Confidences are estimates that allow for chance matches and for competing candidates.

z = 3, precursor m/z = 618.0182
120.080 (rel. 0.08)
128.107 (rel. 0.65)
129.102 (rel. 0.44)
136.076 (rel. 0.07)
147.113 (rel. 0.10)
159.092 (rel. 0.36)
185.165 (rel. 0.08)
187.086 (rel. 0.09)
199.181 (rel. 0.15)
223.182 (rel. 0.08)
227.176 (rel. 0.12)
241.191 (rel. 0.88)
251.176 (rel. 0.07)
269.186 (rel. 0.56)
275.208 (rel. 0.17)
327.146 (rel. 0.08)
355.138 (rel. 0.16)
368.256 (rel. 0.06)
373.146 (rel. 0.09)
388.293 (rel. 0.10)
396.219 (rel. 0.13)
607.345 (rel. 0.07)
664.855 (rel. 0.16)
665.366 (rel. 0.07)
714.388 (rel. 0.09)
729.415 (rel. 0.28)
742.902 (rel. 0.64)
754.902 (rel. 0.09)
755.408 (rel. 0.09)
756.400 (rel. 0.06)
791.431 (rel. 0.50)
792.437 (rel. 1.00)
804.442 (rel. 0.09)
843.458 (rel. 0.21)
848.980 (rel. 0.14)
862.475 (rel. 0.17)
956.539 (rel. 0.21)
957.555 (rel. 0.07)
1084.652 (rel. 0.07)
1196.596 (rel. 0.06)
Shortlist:
1. [Acetyl]-LLVGVDEKLNPEDIKK | 0.99
Modified residues: acetylation on the N-terminus
Elemental formula: C83H142N20O27
Precursor mass error: -1.4 ppm
Explained intensity: 68%
Source protein: ATP-citrate synthase (ACLY, P53396)
Taxon: Homo sapiens
Fragment annotation:
  128.107 a1
  129.102 y1-18
  147.113 y1
  241.191 a2
  251.176 b2-18
  269.186 b2
  275.208 y2
  368.256 b3
  388.293 y3
  607.345 y10^2
  664.855 y11^2
  714.388 y12^2
  729.415 y6
  742.902 y13^2
  792.437 y14^2
  843.458 y7
  848.980 y15^2
  956.539 y8

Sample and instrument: Sampled organism(s): Homo sapiens. enzyme=trypsin. Spectra were acquired by HCD fragmentation.